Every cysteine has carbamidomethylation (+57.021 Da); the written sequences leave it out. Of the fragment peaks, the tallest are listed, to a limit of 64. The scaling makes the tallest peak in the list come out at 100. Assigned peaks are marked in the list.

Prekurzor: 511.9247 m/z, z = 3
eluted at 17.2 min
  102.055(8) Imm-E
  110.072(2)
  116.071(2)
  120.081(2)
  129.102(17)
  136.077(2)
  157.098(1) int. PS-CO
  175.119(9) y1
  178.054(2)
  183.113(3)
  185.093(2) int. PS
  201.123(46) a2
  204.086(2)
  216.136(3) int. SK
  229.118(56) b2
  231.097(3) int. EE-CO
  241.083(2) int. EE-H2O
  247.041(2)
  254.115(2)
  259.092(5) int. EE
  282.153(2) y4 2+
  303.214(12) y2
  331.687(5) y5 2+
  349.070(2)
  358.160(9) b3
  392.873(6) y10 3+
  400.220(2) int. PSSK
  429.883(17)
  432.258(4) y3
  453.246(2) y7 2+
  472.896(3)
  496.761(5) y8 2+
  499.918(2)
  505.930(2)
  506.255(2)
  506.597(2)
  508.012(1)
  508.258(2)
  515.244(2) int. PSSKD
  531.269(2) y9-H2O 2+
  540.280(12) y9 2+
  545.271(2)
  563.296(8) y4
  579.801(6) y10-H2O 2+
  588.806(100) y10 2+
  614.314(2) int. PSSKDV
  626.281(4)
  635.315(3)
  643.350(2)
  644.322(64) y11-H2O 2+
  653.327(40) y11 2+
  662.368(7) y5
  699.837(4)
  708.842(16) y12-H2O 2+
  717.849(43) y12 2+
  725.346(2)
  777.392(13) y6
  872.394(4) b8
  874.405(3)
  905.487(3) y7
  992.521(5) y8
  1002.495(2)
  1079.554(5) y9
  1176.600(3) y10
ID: VEEPSSKDVMEKR
Estimated probability: 0.99
Modifications: none
Calculated monoisotopic mass: 1532.7505 Da
Share of listed intensity explained: 85%
Bond coverage: 12 of 12
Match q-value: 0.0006
Taxon: Homo sapiens
Observed mass: 1532.752 Da

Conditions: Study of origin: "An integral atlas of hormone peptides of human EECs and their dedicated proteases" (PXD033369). The origin of the sample is Homo sapiens. Conditions of this sample: genotype: CPE knockout. Digestion enzyme: none used. Source instrument: Orbitrap Exploris 480.